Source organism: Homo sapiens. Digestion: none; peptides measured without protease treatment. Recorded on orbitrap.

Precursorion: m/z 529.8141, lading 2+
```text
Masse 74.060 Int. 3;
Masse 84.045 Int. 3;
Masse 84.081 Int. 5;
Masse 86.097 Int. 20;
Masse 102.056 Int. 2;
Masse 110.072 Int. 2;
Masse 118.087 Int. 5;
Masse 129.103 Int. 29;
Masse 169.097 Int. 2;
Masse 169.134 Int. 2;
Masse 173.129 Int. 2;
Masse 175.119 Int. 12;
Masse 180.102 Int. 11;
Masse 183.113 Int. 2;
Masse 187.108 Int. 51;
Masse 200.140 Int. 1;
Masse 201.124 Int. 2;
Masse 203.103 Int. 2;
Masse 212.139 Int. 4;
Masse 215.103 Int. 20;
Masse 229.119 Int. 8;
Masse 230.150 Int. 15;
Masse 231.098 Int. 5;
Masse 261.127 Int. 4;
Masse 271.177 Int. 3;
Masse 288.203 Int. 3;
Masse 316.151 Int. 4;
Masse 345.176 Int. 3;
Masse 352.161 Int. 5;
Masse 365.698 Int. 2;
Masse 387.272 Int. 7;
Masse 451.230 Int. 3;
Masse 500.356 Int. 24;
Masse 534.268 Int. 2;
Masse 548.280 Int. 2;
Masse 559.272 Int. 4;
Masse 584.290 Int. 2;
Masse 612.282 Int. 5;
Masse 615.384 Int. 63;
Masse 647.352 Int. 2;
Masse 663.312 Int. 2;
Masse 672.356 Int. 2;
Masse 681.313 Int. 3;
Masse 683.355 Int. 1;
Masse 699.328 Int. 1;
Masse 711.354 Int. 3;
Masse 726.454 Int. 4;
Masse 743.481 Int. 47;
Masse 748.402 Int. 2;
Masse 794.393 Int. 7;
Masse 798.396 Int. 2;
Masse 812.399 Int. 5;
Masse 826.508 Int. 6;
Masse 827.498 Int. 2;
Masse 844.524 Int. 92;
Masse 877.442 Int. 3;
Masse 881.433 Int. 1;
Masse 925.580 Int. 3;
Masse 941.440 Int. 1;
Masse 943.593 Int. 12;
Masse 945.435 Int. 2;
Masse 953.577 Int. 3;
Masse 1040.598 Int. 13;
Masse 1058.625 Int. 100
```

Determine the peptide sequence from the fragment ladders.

The 2+ precursor ion, m/z 529.8141, has neutral mass 1057.614 Da.

For the y series, read from the C-terminus and start from water plus a proton (19.018):
y1 175.119: +156.101 = R
y2 288.203: +113.084 = L/I
y3 387.272: +99.069 = V
y4 500.356: +113.084 = L/I
y5 615.384: +115.028 = D
y6 743.481: +128.097 = K
y7 844.524: +101.043 = T
y8 943.593: +99.069 = V
Subtracting the last y ion from MH+: 115.03 = D

b ions, from the N-terminus, starting at a proton (1.007):
b2 215.103: +214.096 = a mass that would fit D + V
b3 316.151: +101.048 = T
b5 559.272: +243.121 = a mass that would fit D + K, or R + S
b6 672.356: +113.084 = L/I
Final b -> MH+ less water: 368.25 = a gap (residues unknown)

The peptide comes out as DVTKDIVLR, calculated mass 1057.613 Da. Note that the steps do not separate L from I.

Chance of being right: 99%
Peaks accounted for: {"74.060": "imm(T)", "84.081": "imm(K-NH3)", "86.097": "imm(L/I)", "173.129": "internal VT-CO", "175.119": "y1", "183.113": "internal VT-H2O", "187.108": "a2", "201.124": "internal VT", "212.139": "internal TK-H2O", "215.103": "b2", "229.119": "internal DI", "230.150": "internal TK", "271.177": "y2-NH3", "288.203": "y2", "316.151": "b3", "345.176": "internal TKD", "387.272": "y3", "500.356": "y4", "559.272": "b5", "615.384": "y5", "672.356": "b6", "726.454": "y6-NH3", "743.481": "y6", "826.508": "y7-H2O", "827.498": "y7-NH3", "844.524": "y7", "925.580": "y8-H2O", "943.593": "y8", "1058.625": "precursor"}
Likely also present: LM(+15.99)VDHVTEV (2+, m/z 529.76): y1 118.087, b2 261.127, b5 612.282, y6 699.328, b6 711.354, y7 798.396, b7 812.399, b8 941.440, y8 945.435